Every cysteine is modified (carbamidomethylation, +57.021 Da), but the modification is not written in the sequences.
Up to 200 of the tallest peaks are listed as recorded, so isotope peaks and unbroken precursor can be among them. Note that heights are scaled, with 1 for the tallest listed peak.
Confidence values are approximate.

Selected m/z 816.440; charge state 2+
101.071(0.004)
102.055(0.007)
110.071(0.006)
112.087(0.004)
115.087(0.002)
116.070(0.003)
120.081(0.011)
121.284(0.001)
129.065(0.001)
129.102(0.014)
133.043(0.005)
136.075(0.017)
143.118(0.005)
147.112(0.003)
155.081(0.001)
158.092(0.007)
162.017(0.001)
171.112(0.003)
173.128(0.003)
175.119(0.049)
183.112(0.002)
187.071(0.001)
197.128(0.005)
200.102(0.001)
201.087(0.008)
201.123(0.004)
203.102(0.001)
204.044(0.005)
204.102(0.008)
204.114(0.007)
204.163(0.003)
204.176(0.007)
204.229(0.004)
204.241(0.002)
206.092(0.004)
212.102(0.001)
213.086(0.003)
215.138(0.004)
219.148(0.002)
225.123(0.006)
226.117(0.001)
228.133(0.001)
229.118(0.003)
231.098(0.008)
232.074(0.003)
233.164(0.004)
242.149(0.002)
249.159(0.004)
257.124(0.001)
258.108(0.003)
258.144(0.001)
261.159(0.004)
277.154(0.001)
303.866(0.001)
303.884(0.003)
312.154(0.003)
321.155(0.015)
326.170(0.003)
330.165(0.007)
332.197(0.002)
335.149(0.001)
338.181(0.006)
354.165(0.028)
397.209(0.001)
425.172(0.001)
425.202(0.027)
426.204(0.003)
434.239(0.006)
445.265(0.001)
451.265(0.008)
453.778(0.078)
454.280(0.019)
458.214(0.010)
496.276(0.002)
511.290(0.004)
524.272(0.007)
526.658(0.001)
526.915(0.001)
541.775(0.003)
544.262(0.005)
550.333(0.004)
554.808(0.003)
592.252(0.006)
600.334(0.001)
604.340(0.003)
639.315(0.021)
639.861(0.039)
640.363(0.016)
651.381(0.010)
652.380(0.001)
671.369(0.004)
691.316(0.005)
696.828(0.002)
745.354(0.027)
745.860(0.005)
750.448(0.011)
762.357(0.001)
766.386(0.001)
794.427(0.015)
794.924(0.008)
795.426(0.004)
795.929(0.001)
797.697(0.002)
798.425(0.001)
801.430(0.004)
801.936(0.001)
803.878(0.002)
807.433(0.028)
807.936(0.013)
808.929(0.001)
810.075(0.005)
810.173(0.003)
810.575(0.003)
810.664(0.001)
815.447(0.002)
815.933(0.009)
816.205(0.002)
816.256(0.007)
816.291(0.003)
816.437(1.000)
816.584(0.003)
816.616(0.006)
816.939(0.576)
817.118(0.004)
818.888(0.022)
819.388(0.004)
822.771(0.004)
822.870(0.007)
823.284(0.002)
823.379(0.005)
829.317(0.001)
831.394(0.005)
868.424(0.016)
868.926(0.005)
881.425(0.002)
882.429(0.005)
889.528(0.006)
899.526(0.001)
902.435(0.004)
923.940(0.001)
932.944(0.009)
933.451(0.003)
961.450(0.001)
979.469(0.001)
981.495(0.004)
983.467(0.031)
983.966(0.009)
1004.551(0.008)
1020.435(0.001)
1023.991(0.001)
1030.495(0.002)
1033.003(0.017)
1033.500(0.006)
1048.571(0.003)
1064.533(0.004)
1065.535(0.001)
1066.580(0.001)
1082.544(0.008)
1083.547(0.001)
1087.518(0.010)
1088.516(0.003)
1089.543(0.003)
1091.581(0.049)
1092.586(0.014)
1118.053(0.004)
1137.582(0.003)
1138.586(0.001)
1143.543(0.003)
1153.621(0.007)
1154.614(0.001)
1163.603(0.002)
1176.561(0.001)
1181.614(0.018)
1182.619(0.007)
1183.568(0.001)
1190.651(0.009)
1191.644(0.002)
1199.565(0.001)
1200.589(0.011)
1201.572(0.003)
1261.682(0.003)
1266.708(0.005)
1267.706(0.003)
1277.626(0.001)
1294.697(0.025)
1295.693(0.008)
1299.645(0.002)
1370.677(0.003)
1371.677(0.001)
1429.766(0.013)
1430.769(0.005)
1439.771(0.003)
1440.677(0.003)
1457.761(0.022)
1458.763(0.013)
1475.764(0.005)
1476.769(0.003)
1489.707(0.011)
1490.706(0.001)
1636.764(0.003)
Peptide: [Gln->pyro-Glu]-QLEAVSDRVTVLYR
Certainty: 99%
Formula: C72H118N20O23
Intensity explained: 80%
Bond coverage: 12 of 13
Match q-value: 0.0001
Peak assignments: Imm-Q (101.071); Imm-E (102.055); Imm-R-NH3 (112.087); Imm-Y (136.075); AV-CO internal (143.118); y1-NH3 (158.092); AV internal (171.112); VT-CO internal (173.128); y1 (175.119); VT-H2O internal (183.112); a2 (197.128); EA internal (201.087); VT internal (201.123); b2 (225.123); LY-CO internal (249.159); AVS internal (258.144); LY internal (277.154); y2-NH3 (321.155); a3 (326.170); y2 (338.181); b3 (354.165); a4 (397.209); b4 (425.202); b4 M+1 (426.204); y3-NH3 (434.239); y7-NH3++ (445.265); y3 (451.265); y7++ (453.778); y7++ M+1 (454.280); a5 (496.276); y8++ (511.290); b5 (524.272); b10++ (541.775); y4 (550.333); y9++ (554.808); y10++ (604.340); y11++ (639.861); y11++ M+1 (640.363); y5 (651.381); y5 M+1 (652.380); y6 (750.448); precursor-H2O++ (807.433); precursor-H2O++ M+1 (807.936); precursor++ (816.437); precursor++ M+1 (816.939); b8 (882.429); y7-NH3 (889.528); b9 (981.495); y8-NH3 (1004.551); b10-H2O (1064.533); b10-H2O M+1 (1065.535); b10 (1082.544); b10 M+1 (1083.547); y9-NH3 (1091.581); y9-NH3 M+1 (1092.586); a11 (1153.621); b11-H2O (1163.603); b11 (1181.614); b11 M+1 (1182.619); y10-NH3 (1190.651); y10-NH3 M+1 (1191.644); y11-NH3 (1261.682); a12 (1266.708); a12 M+1 (1267.706); b12 (1294.697); b12 M+1 (1295.693); a13 (1429.766); a13 M+1 (1430.769); b13 (1457.761); b13 M+1 (1458.763)

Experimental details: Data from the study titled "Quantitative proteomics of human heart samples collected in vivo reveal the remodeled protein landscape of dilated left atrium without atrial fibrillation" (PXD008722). Taxonomy: Homo sapiens. Sample details: material: right atrium biopsy; clinical group: mitral valve regurgitation; fraction: 3. The protein sample was treated with trypsin for digestion. Which instrument and fragmentation? Q Exactive and HCD.